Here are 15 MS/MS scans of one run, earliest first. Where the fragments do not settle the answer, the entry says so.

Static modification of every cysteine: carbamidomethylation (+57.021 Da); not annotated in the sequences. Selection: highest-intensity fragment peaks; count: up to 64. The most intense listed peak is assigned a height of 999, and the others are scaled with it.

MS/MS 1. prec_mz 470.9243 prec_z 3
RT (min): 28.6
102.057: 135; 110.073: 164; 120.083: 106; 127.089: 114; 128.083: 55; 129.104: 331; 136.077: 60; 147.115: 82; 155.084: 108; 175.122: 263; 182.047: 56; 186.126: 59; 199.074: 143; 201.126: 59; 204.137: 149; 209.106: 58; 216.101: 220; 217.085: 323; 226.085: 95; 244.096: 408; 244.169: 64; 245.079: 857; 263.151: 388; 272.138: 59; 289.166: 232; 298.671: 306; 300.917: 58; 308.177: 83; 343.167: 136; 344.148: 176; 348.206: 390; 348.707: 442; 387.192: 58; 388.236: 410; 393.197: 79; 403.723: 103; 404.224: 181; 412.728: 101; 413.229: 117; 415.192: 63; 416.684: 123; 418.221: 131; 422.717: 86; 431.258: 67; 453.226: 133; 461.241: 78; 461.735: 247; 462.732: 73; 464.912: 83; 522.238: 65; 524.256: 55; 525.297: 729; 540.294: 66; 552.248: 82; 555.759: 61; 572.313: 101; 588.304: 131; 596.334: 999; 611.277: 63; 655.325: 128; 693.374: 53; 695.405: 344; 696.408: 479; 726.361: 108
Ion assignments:
* 102.057 = imm E
* 110.073 = imm H
* 120.083 = b3-H2O++
* 175.122 = y1
* 540.294 = y4
* 572.313 = b6
* 655.325 = y5
* 726.361 = y6
Rank 1: AGKDTVLAN[+0.9840]EHVR
Match confidence: 60%
Not ruled out: none in contention

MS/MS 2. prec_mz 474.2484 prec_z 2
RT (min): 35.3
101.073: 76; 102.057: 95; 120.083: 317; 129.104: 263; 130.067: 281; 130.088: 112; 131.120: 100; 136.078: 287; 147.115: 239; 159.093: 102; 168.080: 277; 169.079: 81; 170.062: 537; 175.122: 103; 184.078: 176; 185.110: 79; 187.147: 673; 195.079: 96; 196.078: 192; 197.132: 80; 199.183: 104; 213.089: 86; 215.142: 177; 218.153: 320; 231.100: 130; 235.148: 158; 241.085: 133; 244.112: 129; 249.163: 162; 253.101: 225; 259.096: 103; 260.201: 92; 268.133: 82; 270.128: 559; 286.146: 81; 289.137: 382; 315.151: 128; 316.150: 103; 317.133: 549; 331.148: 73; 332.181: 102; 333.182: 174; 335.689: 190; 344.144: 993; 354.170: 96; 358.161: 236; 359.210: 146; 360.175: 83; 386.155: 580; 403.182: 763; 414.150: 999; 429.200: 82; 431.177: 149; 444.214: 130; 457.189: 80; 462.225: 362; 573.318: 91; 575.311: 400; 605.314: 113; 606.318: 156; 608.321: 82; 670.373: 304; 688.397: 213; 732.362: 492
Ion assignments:
* 102.057 = a1
* 129.104 = y1-H2O
* 130.088 = y1-NH3
* 147.115 = y1
* 218.153 = y2
* 231.100 = a2
* 241.085 = b2-H2O
* 259.096 = b2
* 333.182 = y3
* 354.170 = b3-H2O
* 444.214 = y4-H2O
* 462.225 = y4
* 575.311 = y5
* 688.397 = y6
Rank 1: EELLEDAK with an M+1 precursor
Match confidence: 99%
Not ruled out: none in contention
Molecular formula: C40H67N9O17
Monoisotopic mass: 945.4655 Da
Share of listed intensity explained: 19%

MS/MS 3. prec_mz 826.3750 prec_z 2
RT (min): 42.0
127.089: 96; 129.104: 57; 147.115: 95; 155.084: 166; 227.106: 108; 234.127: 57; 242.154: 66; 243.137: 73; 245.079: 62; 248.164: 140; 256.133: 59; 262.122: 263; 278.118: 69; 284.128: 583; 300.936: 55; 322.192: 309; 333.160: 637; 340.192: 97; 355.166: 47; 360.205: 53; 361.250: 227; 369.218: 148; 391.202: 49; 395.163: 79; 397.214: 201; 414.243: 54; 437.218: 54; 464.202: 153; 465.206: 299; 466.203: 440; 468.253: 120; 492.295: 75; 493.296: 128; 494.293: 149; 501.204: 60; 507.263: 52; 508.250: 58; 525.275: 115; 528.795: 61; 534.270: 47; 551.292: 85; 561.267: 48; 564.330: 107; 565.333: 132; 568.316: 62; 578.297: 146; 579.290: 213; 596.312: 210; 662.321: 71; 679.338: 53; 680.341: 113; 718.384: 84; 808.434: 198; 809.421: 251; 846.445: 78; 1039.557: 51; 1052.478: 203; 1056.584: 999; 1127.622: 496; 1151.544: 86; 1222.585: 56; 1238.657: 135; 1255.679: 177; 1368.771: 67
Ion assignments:
* 245.079 = b2
* 360.205 = y3
* 501.204 = b5
* 1052.478 = y9
* 1151.544 = y10
* 1222.585 = y11
Rank 1: DEGQAVSFDVEDGQR
Match confidence: 70%
Not ruled out: none in contention

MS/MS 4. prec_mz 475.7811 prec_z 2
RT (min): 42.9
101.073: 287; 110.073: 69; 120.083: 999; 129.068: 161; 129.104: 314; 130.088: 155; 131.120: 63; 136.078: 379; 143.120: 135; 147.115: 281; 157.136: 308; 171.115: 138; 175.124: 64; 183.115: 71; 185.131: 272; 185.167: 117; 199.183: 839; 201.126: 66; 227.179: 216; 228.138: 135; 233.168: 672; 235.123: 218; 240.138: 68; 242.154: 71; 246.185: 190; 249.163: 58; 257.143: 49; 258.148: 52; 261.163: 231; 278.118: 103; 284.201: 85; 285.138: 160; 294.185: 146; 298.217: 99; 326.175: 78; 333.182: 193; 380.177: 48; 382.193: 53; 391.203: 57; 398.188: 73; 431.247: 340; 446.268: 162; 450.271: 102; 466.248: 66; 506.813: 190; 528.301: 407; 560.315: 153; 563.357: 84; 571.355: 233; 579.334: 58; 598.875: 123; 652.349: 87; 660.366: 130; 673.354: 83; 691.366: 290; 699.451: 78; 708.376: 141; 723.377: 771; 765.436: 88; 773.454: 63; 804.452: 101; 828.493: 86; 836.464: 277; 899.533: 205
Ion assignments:
* 129.104 = y1-H2O
* 130.088 = y1-NH3
* 136.078 = imm Y
* 147.115 = y1
* 199.183 = a2
* 227.179 = b2
* 258.148 = y2-H2O
* 333.182 = y3
* 391.203 = internal LYN
* 446.268 = y4
* 560.315 = y5
* 723.377 = y6
* 836.464 = y7
Rank 1: LLYNLGEK with an M+1 precursor
Match confidence: 99%
Not ruled out: none in contention
Molecular formula: C44H72N10O13
Monoisotopic mass: 948.5280 Da
Share of listed intensity explained: 32%

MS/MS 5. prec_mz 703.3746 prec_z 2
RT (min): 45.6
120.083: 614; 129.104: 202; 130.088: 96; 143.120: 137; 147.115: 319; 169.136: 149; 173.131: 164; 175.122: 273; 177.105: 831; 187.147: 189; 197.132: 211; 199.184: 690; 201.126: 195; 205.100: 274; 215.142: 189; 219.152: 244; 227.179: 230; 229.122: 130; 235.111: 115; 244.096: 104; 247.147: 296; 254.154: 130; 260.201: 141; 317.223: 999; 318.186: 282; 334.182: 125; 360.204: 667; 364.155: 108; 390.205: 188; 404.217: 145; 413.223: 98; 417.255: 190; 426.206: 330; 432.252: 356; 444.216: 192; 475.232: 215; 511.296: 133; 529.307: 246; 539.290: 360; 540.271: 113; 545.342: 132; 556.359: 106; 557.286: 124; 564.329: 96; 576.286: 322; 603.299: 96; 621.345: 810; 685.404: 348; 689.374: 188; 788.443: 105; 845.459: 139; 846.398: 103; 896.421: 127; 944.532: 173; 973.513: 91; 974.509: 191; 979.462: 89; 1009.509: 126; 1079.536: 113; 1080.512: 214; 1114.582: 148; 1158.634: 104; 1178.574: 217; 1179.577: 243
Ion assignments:
* 129.104 = y1-H2O
* 130.088 = y1-NH3
* 147.115 = y1
* 199.184 = a2
* 227.179 = b2
* 390.205 = y3
* 576.286 = y4
* 689.374 = y5
* 788.443 = y6
* 1178.574 = y9
* 1179.577 = y9 isotope
Rank 1: IIDQM[+15.9949]VIWNEK with an M+1 precursor
Match confidence: 90%
Not ruled out: none in contention
Molecular formula: C63H101N15O19S
Monoisotopic mass: 1403.7119 Da
Share of listed intensity explained: 19%

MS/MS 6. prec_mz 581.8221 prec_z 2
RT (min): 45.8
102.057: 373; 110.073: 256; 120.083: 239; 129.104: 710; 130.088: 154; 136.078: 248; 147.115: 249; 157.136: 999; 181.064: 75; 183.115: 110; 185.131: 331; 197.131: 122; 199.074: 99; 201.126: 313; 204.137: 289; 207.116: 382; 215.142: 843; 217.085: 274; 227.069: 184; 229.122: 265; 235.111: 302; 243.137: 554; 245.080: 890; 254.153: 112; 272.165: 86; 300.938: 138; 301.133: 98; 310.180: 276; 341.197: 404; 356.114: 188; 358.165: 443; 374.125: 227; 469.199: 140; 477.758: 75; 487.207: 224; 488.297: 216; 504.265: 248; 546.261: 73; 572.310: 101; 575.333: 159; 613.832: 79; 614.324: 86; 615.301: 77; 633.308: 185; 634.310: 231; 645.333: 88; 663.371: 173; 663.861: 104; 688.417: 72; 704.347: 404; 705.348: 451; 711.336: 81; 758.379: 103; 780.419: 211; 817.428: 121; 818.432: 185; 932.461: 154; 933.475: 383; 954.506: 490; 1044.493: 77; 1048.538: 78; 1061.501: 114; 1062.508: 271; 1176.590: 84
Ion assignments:
* 129.104 = y1-H2O
* 130.088 = y1-NH3
* 147.115 = y1
* 201.126 = a2
* 229.122 = b2
* 488.297 = y4
* 572.310 = p-H2O++
* 575.333 = y5
* 688.417 = y6
* 1048.538 = y10
Rank 1: LDSGTLSPMLK with an M+1 precursor
Match confidence: 90%
Not ruled out: none in contention
Molecular formula: C50H88N12O17S
Monoisotopic mass: 1160.6111 Da
Share of listed intensity explained: 15%

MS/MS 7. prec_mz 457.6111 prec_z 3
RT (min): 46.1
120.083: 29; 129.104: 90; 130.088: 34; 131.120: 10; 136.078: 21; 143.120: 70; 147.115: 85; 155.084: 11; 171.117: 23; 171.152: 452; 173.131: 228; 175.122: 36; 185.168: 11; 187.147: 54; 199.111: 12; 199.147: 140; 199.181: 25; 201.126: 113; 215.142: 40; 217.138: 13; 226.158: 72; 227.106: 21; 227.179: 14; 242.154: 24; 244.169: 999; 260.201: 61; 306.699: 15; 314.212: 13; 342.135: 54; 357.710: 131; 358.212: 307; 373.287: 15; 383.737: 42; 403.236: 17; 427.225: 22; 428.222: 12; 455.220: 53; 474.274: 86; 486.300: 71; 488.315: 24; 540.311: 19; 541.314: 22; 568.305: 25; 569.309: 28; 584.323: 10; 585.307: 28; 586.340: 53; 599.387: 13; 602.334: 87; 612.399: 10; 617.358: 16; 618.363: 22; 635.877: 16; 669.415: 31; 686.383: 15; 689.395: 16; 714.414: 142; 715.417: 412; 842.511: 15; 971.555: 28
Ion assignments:
* 129.104 = y1-H2O
* 130.088 = y1-NH3
* 147.115 = y1
* 171.152 = a2
* 199.147 = b2
* 260.201 = y2
* 486.300 = y4
* 586.340 = y10++
* 599.387 = y5
* 635.877 = y11++
* 842.511 = y7
* 971.555 = y8
Rank 1: VVSIEDKIPELK with an M+1 precursor
Match confidence: 95%
Not ruled out: none in contention
Molecular formula: C62H108N14O20
Monoisotopic mass: 1368.7864 Da
Share of listed intensity explained: 23%

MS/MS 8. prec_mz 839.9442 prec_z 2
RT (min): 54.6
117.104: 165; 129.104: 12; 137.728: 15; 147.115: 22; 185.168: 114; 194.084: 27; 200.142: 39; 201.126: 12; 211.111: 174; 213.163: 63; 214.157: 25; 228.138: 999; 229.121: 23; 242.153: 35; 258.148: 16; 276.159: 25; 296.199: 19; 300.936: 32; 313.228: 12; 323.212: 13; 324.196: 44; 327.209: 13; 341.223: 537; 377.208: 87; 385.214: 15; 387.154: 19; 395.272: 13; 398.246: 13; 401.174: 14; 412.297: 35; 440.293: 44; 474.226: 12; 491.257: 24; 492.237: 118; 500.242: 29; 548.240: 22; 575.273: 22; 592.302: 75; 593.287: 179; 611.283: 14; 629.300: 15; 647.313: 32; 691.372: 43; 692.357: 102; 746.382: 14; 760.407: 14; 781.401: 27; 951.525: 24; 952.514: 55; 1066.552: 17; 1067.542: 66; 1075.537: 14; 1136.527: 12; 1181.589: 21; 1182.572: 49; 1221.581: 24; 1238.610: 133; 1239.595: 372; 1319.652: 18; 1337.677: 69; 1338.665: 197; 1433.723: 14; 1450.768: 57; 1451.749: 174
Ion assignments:
* 129.104 = y1-H2O
* 147.115 = y1
* 185.168 = internal LV-CO
* 200.142 = a2
* 201.126 = internal VT
* 211.111 = b2-NH3
* 213.163 = internal LV
* 214.157 = internal QL-CO
* 228.138 = b2
* 229.121 = internal DL
* 242.153 = internal QL
* 258.148 = y2-H2O
* 276.159 = y2
* 313.228 = a3
* 323.212 = b3-H2O
* 324.196 = b3-NH3
* 341.223 = b3
* 377.208 = y3
* 385.214 = internal LVGD
* 387.154 = internal VGDD
* 398.246 = internal QLVG
* 401.174 = internal GDDL
* 412.297 = a4
* 440.293 = b4
* 474.226 = y4-H2O
* 492.237 = y4
* 575.273 = y5-H2O
* 593.287 = y5
* 692.357 = y6
* 781.401 = y14-H2O++
* 952.514 = y8
* 1067.542 = y9
* 1182.572 = y10
* 1221.581 = y11-H2O
* 1239.595 = y11
* 1338.665 = y12
* 1451.749 = y13
Rank 1: VQLVGDDLFVTN[+0.9840]TEK
Match confidence: 98%
Not ruled out: none in contention
Molecular formula: C74H119N17O27
Monoisotopic mass: 1677.8461 Da
Share of listed intensity explained: 80%

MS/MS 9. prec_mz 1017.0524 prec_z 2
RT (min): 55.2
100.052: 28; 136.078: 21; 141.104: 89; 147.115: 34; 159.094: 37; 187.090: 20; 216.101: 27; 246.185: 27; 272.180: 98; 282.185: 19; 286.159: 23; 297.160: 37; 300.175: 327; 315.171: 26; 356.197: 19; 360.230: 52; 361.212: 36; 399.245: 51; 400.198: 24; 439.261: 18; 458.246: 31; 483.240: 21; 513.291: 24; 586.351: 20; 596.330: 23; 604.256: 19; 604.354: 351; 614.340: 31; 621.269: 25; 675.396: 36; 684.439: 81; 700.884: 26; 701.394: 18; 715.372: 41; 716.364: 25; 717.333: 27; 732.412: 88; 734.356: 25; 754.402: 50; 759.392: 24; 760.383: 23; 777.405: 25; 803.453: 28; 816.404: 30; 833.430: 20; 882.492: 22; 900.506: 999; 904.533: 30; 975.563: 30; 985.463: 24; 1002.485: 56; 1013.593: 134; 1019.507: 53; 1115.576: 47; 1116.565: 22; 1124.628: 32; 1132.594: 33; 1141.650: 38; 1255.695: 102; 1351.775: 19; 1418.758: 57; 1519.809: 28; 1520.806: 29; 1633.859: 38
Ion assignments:
* 136.078 = imm Y
* 147.115 = y1
* 159.094 = imm W
* 216.101 = internal NT
* 246.185 = y2
* 272.180 = a2
* 282.185 = internal IPA
* 286.159 = internal WV
* 297.160 = internal PAGA
* 300.175 = b2
* 315.171 = internal VNT
* 356.197 = internal NQI
* 360.230 = y4
* 399.245 = b3
* 458.246 = internal PFGGV
* 513.291 = b4
* 596.330 = b5-H2O
* 604.354 = y6
* 614.340 = b5
* 675.396 = y7
* 732.412 = y8
* 759.392 = b6-H2O
* 760.383 = b6-NH3
* 777.405 = b6
* 803.453 = y9
* 900.506 = y10
* 1002.485 = b8-NH3
* 1013.593 = y11
* 1019.507 = b8
* 1115.576 = b9-NH3
* 1124.628 = y12-NH3
* 1132.594 = b9
* 1141.650 = y12
* 1255.695 = y13
* 1418.758 = y14
* 1519.809 = y15
* 1520.806 = y15 isotope
* 1633.859 = y16
Rank 1: IWVNTYNQIPAGAPFGGVK with an M+1 precursor
Match confidence: 99%
Not ruled out: none in contention
Molecular formula: C96H142N24O25
Monoisotopic mass: 2031.0578 Da
Share of listed intensity explained: 80%

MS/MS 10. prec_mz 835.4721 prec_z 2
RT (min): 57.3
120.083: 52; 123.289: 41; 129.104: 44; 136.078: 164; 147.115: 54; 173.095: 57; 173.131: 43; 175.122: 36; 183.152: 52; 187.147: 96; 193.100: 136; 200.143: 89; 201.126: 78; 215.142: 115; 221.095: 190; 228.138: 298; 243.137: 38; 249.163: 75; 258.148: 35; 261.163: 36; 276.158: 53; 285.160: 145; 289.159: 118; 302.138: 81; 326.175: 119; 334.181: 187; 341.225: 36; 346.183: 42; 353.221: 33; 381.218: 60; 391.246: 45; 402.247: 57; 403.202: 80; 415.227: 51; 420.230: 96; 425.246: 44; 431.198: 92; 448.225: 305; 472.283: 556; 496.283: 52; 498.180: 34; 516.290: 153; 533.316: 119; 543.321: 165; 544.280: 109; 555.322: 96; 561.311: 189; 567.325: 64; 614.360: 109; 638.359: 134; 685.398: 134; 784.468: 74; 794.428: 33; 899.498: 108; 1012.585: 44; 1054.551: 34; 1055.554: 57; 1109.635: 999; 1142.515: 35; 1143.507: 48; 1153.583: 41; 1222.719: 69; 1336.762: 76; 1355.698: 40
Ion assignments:
* 129.104 = y1-H2O
* 136.078 = imm Y
* 147.115 = y1
* 193.100 = a2
* 200.143 = internal IN-CO
* 221.095 = b2
* 228.138 = internal IN
* 258.148 = y2-H2O
* 276.158 = y2
* 326.175 = internal PID
* 334.181 = b3
* 341.225 = internal INL
* 420.230 = a4
* 425.246 = internal PIDV
* 431.198 = b4-NH3
* 448.225 = b4
* 472.283 = y4
* 496.283 = internal PIDVA
* 533.316 = a5
* 543.321 = y5
* 544.280 = b5-NH3
* 555.322 = y11++
* 561.311 = b5
* 567.325 = internal PIDVAA
* 614.360 = y6
* 685.398 = y7
* 784.468 = y8
* 899.498 = y9
* 1012.585 = y10
* 1109.635 = y11
* 1222.719 = y12
* 1336.762 = y13
Rank 1: GYINLPIDVAAAPVEK
Match confidence: 99%
Not ruled out: none in contention
Molecular formula: C77H124N18O23
Monoisotopic mass: 1668.9087 Da
Share of listed intensity explained: 71%

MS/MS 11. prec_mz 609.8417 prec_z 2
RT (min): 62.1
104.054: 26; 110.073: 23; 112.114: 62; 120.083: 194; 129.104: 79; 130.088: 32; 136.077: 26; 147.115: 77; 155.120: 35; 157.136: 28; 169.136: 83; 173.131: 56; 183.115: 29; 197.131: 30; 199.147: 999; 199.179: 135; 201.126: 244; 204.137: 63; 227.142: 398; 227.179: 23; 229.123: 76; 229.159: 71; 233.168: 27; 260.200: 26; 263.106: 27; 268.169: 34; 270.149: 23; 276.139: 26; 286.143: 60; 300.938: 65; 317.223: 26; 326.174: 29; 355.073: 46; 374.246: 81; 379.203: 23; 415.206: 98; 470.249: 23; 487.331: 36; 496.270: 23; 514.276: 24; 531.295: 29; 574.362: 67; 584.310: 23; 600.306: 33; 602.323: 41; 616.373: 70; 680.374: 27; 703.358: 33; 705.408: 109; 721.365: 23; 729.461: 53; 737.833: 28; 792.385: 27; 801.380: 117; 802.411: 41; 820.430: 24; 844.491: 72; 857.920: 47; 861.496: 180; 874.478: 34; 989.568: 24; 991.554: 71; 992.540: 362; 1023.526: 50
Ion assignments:
* 104.054 = imm M
* 129.104 = y1-H2O
* 130.088 = y1-NH3
* 147.115 = y1
* 173.131 = internal SL-CO
* 183.115 = internal SL-H2O
* 199.147 = a2
* 201.126 = internal SL
* 204.137 = y2
* 227.142 = b2
* 317.223 = y3
* 374.246 = y4
* 415.206 = b4
* 487.331 = y5
* 496.270 = b5-H2O
* 514.276 = b5
* 574.362 = y6
* 705.408 = y7
* 861.496 = y9
* 992.540 = y10
Rank 1: [+26.0157]-SIMGVMSLGIGK
Match confidence: 75%
Not ruled out: none in contention

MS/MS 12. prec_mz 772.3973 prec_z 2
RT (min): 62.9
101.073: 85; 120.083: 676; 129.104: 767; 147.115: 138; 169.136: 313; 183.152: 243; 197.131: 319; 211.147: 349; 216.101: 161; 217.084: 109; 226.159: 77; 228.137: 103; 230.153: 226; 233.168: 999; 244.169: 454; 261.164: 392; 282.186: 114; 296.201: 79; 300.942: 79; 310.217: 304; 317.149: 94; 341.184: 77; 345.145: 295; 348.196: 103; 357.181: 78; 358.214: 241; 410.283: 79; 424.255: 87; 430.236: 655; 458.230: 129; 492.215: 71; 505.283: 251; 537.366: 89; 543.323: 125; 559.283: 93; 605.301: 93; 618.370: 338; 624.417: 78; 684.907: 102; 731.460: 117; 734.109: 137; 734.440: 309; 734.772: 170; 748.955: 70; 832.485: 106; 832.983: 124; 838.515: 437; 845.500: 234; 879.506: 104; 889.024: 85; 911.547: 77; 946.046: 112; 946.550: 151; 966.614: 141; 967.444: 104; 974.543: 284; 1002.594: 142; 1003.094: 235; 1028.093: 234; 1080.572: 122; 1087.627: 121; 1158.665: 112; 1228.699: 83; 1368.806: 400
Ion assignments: none made
Rank 1: none found

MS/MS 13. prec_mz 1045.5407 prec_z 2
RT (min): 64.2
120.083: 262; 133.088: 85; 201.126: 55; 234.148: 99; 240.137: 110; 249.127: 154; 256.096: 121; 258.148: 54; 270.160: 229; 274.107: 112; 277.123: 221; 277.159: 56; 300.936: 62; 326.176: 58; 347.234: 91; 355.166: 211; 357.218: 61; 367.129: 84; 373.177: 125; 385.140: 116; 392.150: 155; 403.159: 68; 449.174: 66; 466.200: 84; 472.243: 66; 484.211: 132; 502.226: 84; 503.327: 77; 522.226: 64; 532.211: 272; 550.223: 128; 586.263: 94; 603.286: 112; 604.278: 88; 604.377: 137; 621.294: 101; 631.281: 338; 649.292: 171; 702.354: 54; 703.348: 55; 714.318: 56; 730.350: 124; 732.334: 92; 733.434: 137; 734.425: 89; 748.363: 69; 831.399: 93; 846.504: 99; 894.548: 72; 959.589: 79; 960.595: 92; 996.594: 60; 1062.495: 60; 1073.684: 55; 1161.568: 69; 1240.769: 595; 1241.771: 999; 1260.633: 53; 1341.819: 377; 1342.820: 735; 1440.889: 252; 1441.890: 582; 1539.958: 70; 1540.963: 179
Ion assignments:
* 120.083 = imm F
* 234.148 = y2
* 240.137 = b2-H2O
* 258.148 = b2
* 730.350 = b7-H2O
* 748.363 = b7
Rank 1: KEFGTANQVSPSLFSFNSK with an M+2 precursor
Match confidence: 30%
Not ruled out: none in contention

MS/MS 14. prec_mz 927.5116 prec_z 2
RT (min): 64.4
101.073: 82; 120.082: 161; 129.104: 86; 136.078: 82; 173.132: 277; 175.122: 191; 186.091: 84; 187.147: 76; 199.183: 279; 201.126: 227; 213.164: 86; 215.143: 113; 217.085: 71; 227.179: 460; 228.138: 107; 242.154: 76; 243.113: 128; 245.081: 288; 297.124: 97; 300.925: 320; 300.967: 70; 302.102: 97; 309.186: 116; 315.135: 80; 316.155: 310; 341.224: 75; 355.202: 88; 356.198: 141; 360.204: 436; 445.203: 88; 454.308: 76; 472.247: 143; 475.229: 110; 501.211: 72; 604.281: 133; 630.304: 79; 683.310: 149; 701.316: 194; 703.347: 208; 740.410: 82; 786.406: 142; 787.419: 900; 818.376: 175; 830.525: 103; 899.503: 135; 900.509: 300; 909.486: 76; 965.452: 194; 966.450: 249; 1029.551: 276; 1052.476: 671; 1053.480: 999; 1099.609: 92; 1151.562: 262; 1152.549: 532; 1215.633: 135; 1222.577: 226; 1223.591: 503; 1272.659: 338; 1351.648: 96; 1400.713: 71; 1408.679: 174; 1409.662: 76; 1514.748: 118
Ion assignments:
* 101.073 = imm Q
* 120.082 = imm F
* 175.122 = y1
* 199.183 = a2
* 227.179 = b2
* 341.224 = internal LIN
* 356.198 = internal INQ
* 454.308 = b4
* 787.419 = y7
* 900.509 = y8
* 1029.551 = y9
* 1215.633 = y10
* 1272.659 = y11
* 1400.713 = y12
* 1514.748 = y13
Rank 1: ILINQGWELPFD[-18.0106]GTIR
Match confidence: 45%
Not ruled out: ILINQGWELPFDGT[-18.0106]IR (prob. 40%)
Localization is not certain.

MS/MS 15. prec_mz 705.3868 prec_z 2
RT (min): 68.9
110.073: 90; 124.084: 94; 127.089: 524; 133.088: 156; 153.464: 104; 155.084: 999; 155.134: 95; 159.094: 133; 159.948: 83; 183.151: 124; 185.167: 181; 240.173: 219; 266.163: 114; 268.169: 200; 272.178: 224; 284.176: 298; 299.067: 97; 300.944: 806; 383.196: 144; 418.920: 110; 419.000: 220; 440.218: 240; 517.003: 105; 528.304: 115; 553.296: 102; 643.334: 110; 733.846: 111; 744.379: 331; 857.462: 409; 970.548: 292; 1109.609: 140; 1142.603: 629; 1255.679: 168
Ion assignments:
* 110.073 = imm H
* 127.089 = a2
* 155.084 = b2
* 240.173 = a3
* 266.163 = y2-H2O
* 268.169 = b3
* 284.176 = y2
* 383.196 = internal PIGD
* 440.218 = b5
* 528.304 = y4
* 553.296 = b6
* 643.334 = y5
* 744.379 = y6
* 857.462 = y7
* 970.548 = y8
* 1142.603 = y10
* 1255.679 = y11
Rank 1: GPIGDIITDLMHK
Match confidence: 99%
Not ruled out: none in contention
Molecular formula: C62H104N16O19S
Monoisotopic mass: 1408.7384 Da
Share of listed intensity explained: 64%

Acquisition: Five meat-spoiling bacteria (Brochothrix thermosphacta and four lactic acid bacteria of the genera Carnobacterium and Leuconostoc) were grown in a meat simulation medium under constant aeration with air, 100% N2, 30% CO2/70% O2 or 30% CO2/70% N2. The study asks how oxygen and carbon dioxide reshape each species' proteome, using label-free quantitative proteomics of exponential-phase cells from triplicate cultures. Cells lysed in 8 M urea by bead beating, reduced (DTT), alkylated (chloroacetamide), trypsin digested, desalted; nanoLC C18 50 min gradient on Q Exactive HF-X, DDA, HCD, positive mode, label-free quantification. Sample conditions: material: bacterial cells; medium: meat simulation medium; time: exponential growth phase. The proteins underwent trypsin digestion. Peptides were fragmented with HCD and the spectra were recorded on Q Exactive HF-X.